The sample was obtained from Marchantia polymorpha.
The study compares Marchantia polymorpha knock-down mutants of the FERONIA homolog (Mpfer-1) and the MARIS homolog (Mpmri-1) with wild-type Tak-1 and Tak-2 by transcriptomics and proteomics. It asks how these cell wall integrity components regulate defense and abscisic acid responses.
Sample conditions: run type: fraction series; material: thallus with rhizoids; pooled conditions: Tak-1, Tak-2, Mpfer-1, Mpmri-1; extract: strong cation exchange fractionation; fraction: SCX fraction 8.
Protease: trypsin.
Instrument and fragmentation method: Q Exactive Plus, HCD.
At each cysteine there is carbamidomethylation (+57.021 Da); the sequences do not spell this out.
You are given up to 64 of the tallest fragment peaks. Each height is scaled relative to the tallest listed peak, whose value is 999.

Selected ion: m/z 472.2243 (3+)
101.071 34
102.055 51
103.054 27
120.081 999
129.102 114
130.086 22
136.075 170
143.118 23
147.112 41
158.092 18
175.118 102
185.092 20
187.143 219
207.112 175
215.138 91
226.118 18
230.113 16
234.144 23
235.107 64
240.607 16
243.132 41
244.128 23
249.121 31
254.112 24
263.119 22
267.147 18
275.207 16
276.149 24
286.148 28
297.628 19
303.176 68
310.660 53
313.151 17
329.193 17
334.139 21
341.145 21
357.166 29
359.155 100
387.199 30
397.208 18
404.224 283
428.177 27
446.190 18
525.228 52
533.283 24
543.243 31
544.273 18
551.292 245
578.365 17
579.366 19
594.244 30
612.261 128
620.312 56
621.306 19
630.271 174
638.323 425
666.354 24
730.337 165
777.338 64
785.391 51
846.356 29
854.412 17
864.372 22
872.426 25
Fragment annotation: y1 175.118, y2 303.176, y3 404.224, y4 551.292, y4++ 276.149, y5 638.323, y6 785.391, y7 872.426, b2 244.128, b3 359.155, b5 543.243, b6 630.271, b7 777.338, b8 864.372, y1-NH3 158.092, y2-NH3 286.148, y3-NH3 387.199, y4-H2O 533.283, y4-H2O++ 267.147, y5-H2O 620.312, y5-H2O++ 310.660, y7-H2O 854.412, b2-H2O 226.118, b3-H2O 341.145, b5-H2O 525.228, b5-H2O++ 263.119, b6-H2O 612.261, b8-H2O 846.356, PS internal 185.092, SF-CO internal 207.112, TQ internal 230.113, SF internal 235.107, FT internal 249.121, immonium Q 101.071, immonium F 120.081
Hits:
1. KDDPSSFSFTQR (prob. 99%)
Modifications: none
Chemical formula: C61H91N17O22
Calculated mass: 1413.6525 Da
Bonds covered: 9 of 11
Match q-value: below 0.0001
Precursor neutral mass: 1413.651 Da